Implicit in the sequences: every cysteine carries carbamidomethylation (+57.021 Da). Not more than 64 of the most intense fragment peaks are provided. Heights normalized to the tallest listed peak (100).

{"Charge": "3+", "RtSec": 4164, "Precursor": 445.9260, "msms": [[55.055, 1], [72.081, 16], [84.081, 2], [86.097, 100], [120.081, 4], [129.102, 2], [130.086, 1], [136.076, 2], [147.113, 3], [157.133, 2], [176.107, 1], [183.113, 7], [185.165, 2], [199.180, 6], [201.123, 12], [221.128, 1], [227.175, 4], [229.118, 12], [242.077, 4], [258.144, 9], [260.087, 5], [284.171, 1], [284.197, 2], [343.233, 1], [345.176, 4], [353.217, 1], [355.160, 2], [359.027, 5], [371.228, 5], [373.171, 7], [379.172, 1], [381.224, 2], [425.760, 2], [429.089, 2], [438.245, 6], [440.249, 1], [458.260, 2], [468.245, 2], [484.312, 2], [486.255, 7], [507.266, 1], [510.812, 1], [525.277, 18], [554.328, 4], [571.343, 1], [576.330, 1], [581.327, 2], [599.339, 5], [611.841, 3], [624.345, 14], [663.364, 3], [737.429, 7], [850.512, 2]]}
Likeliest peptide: LDSGLLLVSGPHK [very high]
Modifications: none | Monoisotopic mass: 1334.7558 Da | Bonds covered: 12 of 12 | Protein: 60S ribosomal protein L6 (CNAG_02234, J9VSJ2) | Residues: 116-128 | Taxon: Cryptococcus neoformans | Order taken from the database: none
What each peak is: 86.097 is imm(L/I), 525.277 is y5, 72.081 is imm(V), 624.345 is y6, 201.123 is a2, 229.118 is b2, 258.144 is int. SGL, 737.429 is y7, 373.171 is b4, 486.255 is b5, 199.180 is int. LL-CO, 438.245 is y4, 371.228 is int. SGLL, 599.339 is b6, 260.087 is int. DSG, 345.176 is a4, 227.175 is int. LL, 554.328 is y11 2+, 242.077 is int. DSG-H2O, 147.113 is y1, 611.841 is y12 2+, 355.160 is b4-H2O, 129.102 is y1-H2O, 850.512 is y8, 581.327 is b6-H2O, 381.224 is y3, 468.245 is b5-H2O, 284.197 is int. GLL, 458.260 is a5, 84.081 is imm(K-NH3), 425.760 is y8 2+, 284.171 is y2, 379.172 is int. SGPH, 440.249 is parent-NH3 3+, 571.343 is a6, 507.266 is y5-H2O, 130.086 is y1-NH3, 510.812 is y10 2+

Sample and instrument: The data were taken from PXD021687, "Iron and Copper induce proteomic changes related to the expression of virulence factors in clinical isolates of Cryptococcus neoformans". The material is from Cryptococcus neoformans VNI. Sample details: strain: clinical isolate 2807 (VNI); material: cytoplasmic protein extract of yeast cells; medium: minimal medium. The proteins underwent trypsin digestion. Source instrument: Q Exactive HF.